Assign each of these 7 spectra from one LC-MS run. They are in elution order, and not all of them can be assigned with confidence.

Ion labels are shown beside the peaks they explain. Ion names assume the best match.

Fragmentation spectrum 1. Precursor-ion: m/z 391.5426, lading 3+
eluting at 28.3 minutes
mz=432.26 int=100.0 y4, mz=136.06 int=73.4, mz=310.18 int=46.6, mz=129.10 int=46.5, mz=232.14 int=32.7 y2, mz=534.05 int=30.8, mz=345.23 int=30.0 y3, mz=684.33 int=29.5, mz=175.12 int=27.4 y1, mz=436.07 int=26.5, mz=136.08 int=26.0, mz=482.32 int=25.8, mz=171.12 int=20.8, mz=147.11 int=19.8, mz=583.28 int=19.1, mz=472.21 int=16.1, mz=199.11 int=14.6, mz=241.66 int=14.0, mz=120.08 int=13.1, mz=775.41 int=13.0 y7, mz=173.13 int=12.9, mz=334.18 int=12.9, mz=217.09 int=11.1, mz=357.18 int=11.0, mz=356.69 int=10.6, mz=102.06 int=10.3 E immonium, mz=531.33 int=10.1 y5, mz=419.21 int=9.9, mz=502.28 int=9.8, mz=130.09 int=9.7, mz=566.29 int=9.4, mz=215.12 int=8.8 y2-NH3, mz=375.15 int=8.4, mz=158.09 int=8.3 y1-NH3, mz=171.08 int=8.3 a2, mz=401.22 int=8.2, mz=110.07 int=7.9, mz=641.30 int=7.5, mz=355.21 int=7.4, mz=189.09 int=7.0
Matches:
#1 N[-17.0265]TAKDEVSLGR | likely

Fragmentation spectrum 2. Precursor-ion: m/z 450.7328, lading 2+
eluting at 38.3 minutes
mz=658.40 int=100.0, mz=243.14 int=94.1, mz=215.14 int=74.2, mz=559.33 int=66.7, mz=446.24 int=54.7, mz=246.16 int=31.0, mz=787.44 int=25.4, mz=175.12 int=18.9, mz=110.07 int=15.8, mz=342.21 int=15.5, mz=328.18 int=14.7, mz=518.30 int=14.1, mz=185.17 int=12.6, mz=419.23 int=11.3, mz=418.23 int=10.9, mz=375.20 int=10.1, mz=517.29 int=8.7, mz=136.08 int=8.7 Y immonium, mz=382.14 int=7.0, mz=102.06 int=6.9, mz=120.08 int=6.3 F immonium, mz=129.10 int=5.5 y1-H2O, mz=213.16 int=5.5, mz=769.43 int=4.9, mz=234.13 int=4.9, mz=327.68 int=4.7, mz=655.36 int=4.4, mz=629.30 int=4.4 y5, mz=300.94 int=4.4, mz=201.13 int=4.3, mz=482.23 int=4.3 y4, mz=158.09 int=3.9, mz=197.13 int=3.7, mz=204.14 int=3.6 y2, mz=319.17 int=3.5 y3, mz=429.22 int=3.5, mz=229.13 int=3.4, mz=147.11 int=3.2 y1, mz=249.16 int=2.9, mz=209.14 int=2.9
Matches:
#1 GTIFYN[+0.9840]GK | probable

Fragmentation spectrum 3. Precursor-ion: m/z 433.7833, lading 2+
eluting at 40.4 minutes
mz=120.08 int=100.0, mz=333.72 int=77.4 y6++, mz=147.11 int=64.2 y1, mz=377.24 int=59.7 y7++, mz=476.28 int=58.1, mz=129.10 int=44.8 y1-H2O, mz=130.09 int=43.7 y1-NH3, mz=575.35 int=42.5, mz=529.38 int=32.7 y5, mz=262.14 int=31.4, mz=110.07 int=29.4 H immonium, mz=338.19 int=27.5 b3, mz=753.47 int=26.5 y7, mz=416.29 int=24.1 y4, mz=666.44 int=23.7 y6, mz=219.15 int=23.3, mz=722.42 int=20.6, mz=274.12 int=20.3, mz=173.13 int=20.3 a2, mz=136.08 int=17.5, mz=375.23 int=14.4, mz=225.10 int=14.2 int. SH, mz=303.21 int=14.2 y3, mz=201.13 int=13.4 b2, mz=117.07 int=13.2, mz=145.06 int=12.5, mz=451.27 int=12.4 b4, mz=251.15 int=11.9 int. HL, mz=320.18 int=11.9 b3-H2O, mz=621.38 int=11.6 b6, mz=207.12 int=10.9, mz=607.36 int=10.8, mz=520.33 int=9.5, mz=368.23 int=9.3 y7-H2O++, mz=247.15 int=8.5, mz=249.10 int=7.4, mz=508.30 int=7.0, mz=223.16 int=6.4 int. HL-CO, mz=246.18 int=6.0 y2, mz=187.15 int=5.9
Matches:
#1 LSHLLGVK | confident

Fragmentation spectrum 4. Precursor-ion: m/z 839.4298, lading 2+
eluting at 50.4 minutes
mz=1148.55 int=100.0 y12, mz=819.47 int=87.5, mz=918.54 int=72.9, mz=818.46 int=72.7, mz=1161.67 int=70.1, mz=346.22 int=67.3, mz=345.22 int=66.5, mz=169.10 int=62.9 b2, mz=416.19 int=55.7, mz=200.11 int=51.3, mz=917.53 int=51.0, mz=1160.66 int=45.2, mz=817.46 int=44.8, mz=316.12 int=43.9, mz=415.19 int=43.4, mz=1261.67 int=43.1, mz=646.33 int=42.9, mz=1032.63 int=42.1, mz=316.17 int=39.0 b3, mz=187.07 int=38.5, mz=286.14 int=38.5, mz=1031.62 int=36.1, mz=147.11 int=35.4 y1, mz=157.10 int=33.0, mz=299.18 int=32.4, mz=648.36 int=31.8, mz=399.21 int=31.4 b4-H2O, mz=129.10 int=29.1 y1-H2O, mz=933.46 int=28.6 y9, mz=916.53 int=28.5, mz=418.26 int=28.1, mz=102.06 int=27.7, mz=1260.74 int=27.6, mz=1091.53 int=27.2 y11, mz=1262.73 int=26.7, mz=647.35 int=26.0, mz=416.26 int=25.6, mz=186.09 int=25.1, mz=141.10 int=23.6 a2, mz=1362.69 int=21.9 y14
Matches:
#1 PAFTLGGTGGGIC[+57.0215]DNLK | probable

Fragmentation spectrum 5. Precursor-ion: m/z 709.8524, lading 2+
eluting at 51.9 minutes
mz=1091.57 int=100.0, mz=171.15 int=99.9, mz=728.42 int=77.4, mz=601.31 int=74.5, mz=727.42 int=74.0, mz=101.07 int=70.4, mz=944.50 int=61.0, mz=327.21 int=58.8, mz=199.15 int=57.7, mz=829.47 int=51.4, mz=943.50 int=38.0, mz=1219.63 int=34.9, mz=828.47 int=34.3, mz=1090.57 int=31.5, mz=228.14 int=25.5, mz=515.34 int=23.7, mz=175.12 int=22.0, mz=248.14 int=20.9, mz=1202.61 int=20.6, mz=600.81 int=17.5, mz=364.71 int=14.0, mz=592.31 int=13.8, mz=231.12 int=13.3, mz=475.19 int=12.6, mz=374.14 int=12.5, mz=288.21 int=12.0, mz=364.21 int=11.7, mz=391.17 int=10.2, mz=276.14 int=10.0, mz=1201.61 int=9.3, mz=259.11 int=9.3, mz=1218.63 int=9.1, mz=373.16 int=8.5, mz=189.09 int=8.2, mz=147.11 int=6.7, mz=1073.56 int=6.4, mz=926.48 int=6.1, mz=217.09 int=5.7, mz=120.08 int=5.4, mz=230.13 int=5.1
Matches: none found

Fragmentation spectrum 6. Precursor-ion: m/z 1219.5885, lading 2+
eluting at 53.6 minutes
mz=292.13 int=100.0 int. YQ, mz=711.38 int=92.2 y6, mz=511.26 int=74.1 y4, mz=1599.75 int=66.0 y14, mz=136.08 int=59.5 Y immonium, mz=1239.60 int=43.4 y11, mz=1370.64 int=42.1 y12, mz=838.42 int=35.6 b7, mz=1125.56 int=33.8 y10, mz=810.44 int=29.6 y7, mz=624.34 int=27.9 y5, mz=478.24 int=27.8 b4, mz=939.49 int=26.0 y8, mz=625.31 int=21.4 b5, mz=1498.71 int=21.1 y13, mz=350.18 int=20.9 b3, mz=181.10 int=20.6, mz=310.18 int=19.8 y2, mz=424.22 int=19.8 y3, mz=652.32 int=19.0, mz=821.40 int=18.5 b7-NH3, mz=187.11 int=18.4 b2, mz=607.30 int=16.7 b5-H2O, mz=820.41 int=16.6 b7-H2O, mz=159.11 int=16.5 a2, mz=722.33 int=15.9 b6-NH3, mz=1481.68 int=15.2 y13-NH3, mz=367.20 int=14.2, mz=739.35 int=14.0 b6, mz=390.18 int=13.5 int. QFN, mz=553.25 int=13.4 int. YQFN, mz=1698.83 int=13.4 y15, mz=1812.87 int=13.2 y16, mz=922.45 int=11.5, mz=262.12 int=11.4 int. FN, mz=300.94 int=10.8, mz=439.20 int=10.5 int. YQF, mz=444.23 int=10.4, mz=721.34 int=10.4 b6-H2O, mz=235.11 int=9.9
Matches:
#1 SVYQFNVTQMNGEEVSLSNYK isolated at M+1 | confident

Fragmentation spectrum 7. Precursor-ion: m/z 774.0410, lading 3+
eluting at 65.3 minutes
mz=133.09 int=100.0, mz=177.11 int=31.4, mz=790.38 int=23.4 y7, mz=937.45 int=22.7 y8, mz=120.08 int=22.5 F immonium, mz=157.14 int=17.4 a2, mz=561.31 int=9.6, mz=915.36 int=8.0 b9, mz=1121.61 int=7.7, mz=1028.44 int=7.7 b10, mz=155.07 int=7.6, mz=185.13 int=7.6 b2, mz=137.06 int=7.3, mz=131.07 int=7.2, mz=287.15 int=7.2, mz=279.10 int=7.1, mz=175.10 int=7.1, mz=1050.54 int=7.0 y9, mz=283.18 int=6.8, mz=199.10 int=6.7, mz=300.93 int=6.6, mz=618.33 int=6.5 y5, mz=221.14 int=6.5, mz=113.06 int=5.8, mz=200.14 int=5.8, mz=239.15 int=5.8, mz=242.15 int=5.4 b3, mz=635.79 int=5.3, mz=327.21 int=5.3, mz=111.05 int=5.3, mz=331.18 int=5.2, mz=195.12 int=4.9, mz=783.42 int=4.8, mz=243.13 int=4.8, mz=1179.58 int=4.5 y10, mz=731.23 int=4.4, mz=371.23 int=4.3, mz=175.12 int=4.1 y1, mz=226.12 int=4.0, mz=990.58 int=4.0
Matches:
#1 ALGFGSDDQILEIFGDNESLR plus an aluminium ion in place of three protons (+23.958 Da), site not determined | probable

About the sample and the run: The sample was digested using trypsin. Run on Q Exactive HF-X, fragmented with HCD.